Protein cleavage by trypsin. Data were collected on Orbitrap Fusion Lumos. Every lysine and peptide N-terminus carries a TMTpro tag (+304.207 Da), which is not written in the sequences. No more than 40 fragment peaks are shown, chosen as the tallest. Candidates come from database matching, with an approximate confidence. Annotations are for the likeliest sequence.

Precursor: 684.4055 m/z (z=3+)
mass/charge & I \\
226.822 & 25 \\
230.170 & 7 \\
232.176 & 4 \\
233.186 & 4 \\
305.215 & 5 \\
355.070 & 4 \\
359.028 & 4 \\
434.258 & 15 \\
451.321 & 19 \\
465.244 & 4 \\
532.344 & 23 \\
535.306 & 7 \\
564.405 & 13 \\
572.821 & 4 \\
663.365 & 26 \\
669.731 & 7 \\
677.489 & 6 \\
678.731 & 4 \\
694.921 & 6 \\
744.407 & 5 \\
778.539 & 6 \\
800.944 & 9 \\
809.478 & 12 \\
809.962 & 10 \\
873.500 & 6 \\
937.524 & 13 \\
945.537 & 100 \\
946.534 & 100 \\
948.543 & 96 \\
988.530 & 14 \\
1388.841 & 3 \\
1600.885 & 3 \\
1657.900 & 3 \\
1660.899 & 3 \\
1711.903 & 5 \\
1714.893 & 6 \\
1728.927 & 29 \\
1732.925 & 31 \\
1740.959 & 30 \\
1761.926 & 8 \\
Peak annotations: 451.32 = y1 +K | 564.41 = y2 +L | 677.49 = y3 +L | 778.54 = y4 +T | 532.34 = y6++ +RE | 1388.84 = y9 +PID | 694.92 = y9++ | 809.48 = y11++ +TQ | 434.26 = b1 +E | 535.31 = b2 +T | 663.37 = b3 +Q | 873.50 = b5 +PI | 988.53 = b6 +D | 572.82 = b7++ +R | 744.41 = b10++ +ETL | 1600.89 = b11 +L | 800.94 = b11++ | 678.73 = precursor-NH3+++ | 305.22 = cleaved tag
Possible peptides:
- ETQPIDRETLLK (prob. 99%)
Chemical formula: C78[13C]14H157N19[15N]4O28
Mass error: +1.3 ppm
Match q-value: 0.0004
Observed mass: 2050.195 Da
Order taken from the database: P4-I5